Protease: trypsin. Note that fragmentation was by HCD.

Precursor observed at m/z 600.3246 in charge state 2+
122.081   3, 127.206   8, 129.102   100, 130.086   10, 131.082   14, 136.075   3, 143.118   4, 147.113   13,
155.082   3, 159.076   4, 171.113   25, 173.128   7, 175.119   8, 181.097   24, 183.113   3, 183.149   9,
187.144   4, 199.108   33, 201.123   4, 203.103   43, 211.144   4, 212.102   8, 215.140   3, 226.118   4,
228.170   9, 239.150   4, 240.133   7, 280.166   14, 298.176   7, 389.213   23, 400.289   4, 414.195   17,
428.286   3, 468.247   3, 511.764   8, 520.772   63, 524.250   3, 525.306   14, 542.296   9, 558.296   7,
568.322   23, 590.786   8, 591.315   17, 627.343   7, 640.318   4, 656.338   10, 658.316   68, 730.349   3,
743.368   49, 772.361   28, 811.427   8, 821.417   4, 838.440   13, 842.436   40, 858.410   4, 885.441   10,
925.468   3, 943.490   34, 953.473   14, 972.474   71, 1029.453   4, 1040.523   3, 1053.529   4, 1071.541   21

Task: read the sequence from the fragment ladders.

Precursor m/z 600.3246, charge 2+, neutral mass 1198.635 Da.

y-ion ladder, read starting at the C-terminus, from H2O plus a proton (19.018):
y1 147.113: +128.095 = K
y ion 389.213: +242.100 = a gap consistent with N + Q
y ion 658.316: +269.103 = an unassigned stretch
y ion 772.361: +114.045 = N
y ion 885.441: +113.080 = L/I
y ion 972.474: +87.033 = S
y ion 1071.541: +99.067 = V
Gap from the last y ion to MH+: 128.10 = K

b series, read from the N-terminus, beginning at a proton (1.007):
b2 228.170: +227.163 = a gap consistent with K + V
b4 428.286: +200.116 = a gap consistent with L/I + S, or T + V
b ion 811.427: +383.141 = an unassigned stretch
b ion 925.468: +114.041 = tentatively N, or G + G
b ion 1053.529: +128.061 = a gap consistent with Q, or A + G
The gap from the last b ion to the whole peptide (MH+, less water) is 128.10, which corresponds to K

So far the sequence reads KVSLN[269.103][114.041][128.061]K, with masses in place of the unread parts. Leu and Ile weigh the same, so both are written L.

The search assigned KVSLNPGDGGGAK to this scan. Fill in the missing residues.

269.103 = PGD (calculated 269.101)
114.041 = GG (calculated 114.043)
128.061 = GA (calculated 128.059)
Its calculated mass is 1198.631 Da, and the precursor gives 1198.635.

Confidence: 99%
Matched peaks: y1-H2O 129.102, y11 972.474, y8 658.316, y9 772.361, y5 389.213, y12 1071.541, precursor-H2O++ 591.315, b5-NH3 525.306, y1 147.113, y10 885.441, y1-NH3 130.086, b2 228.170, b8 811.427, b3-NH3 298.176, y2-NH3 201.123, b12 1053.529, a4 400.289, b2-NH3 211.144, b10 925.468, b4 428.286